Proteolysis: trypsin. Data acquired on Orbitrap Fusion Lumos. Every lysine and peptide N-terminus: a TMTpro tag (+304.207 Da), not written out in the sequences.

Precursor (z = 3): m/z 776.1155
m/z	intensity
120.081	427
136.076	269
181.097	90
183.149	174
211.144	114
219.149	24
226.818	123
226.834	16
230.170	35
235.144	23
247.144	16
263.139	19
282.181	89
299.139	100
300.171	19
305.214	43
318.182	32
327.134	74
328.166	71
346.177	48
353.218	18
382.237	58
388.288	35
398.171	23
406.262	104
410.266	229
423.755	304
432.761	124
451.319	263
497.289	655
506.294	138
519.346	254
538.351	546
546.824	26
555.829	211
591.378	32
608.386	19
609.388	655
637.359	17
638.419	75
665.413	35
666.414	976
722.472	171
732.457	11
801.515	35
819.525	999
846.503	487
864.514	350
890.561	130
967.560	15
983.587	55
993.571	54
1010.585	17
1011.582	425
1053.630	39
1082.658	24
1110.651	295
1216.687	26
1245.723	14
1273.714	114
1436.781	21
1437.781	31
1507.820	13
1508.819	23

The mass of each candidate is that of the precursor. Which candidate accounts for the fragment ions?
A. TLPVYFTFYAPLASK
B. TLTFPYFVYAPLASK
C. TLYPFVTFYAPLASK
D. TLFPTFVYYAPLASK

Best fit: D
Ion matches (b and y): 13 for A, 14 for B, 13 for C and 18 for D.

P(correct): 0.99
Ions assigned: y1 = 451.319 | y2 = 538.351 | y3 = 609.388 | y4 = 722.472 | y5 = 819.525 | y5 2+ = 410.266 | y6 = 890.561 | y7 = 1053.630 | y8 = 1216.687 | b1 = 406.262 | b2 = 519.346 | b3 = 666.414 | b5 = 864.514 | b6 = 1011.582 | b7 = 1110.651 | b8 = 1273.714 | b9 = 1436.781 | b10 = 1507.820 | y3-H2O = 591.378 | y5-H2O = 801.515 | b5-H2O = 846.503 | b6-H2O = 993.571 | a3 = 638.419 | a6 = 983.587 | a7 = 1082.658 | a8 = 1245.723 | int. PL-CO = 183.149 | int. PL = 211.144 | int. FV-CO = 219.149 | int. VY-CO = 235.144 | int. FV = 247.144 | int. VY = 263.139 | int. APL = 282.181 | int. YY-CO = 299.139 | int. YY = 327.134 | int. FPT-H2O = 328.166 | int. FPT = 346.177 | int. APLA = 353.218 | int. YYA = 398.171 | imm F = 120.081 | imm Y = 136.076 | intact tag = 305.214 | b9 iso1 = 1437.781 | b10 iso1 = 1508.819